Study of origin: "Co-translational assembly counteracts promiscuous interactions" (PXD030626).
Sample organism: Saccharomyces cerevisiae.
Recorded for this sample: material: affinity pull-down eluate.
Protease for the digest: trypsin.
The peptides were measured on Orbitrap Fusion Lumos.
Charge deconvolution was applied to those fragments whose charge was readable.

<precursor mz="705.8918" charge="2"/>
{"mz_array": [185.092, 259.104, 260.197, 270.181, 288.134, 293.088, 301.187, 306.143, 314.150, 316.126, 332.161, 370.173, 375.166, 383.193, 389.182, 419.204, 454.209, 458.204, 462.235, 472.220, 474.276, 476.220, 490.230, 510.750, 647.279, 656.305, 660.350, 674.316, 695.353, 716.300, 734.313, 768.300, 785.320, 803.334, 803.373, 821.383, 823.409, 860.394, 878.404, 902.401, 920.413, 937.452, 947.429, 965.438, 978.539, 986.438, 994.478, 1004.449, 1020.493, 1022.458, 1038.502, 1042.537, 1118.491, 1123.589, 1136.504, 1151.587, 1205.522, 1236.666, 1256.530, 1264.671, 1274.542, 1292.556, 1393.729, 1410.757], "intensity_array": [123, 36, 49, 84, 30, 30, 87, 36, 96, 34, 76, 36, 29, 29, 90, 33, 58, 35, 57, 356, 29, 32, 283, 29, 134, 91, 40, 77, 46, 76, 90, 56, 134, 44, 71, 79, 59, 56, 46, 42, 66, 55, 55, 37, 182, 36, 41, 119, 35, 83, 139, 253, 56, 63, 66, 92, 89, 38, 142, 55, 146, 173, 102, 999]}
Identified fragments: y2 = 260.20, b3 = 419.20, b5 = 695.35, b6 = 823.41, b7 = 937.45, b8 = 1038.50, b9 = 1151.59, b10 = 1264.67, y10-18 = 1236.67, b8-18 = 1020.49, b8-18^2 = 510.75, a9 = 1123.59
Ranked matches:
* RFDYLQNTILK (90%)
Modifications: none | Matched intensity: 11% | Measured neutral mass: 1409.769 Da | Residues the ladder does not order: R1-D3, Y4-L5